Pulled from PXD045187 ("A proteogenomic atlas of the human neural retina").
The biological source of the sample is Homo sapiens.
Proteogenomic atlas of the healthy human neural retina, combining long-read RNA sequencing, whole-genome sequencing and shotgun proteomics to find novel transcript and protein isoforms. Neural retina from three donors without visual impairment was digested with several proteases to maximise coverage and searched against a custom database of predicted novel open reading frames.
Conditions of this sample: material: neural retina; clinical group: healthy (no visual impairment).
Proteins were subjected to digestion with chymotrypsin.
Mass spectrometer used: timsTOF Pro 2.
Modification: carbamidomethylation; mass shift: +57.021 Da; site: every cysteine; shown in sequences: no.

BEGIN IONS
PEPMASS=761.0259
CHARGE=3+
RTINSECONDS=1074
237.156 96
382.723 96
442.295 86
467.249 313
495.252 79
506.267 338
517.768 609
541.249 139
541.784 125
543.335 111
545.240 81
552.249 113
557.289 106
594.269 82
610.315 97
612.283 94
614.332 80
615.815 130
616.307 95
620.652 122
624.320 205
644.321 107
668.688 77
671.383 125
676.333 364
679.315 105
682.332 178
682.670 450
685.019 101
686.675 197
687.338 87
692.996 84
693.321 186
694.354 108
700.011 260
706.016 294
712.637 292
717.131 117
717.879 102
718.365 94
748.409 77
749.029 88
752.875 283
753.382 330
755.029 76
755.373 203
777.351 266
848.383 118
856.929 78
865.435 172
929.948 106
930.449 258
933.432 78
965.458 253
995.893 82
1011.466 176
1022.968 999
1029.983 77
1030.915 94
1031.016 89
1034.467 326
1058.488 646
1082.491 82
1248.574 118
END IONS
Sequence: KLEATQDM[Oxidation]TPSSKAPQEADAF (prob. 99%)
Calculated monoisotopic mass: 2280.0580 Da
Intensity explained: 47%
Organism: Homo sapiens
Neutral mass: 2280.056 Da
Stretches of unproven order: K1-T5, D7-M8, P10-K13, P15-Q16
Fragment ions:
ion	m/z
b9++	517.768
b5	543.335
y5	552.249
b10-H2O++	557.289
y12++	624.320
b12-H2O++	644.321
b6	671.383
b14++	752.875
b14++ isotope	753.382
prec-H2O+++	755.029
prec-NH3+++	755.373
y7	777.351
y8	848.383
b16-NH3++	856.929
b16++	865.435
b17++	929.948
b8	933.432
b18++	965.458
y19-H2O++	1011.466
b19++	1022.968
b9	1034.467
b20++	1058.488